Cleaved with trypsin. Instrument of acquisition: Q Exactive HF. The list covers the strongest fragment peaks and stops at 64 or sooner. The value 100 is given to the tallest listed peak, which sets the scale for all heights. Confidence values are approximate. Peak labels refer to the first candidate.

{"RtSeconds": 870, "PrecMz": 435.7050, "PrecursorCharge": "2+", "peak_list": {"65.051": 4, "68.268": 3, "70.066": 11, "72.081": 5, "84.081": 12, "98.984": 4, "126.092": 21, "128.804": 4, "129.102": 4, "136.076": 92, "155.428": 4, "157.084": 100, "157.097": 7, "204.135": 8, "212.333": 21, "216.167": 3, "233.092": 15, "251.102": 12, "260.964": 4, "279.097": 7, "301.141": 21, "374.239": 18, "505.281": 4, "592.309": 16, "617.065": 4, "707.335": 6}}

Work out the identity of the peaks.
{"y2 +GK": 204.135, "y3 +K(ac)": 374.239, "y4 +M": 505.281, "y5 +S": 592.309, "y6 +D": 707.335, "b2 +YD": 279.097, "y1-H2O": 129.102, "a2": 251.102, "imm(K-NH3)": 84.081, "imm(K(ac)-NH3)": 126.092, "imm(Y)": 136.076}

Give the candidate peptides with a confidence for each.
* YDSMK(ac)GK	very high, 99%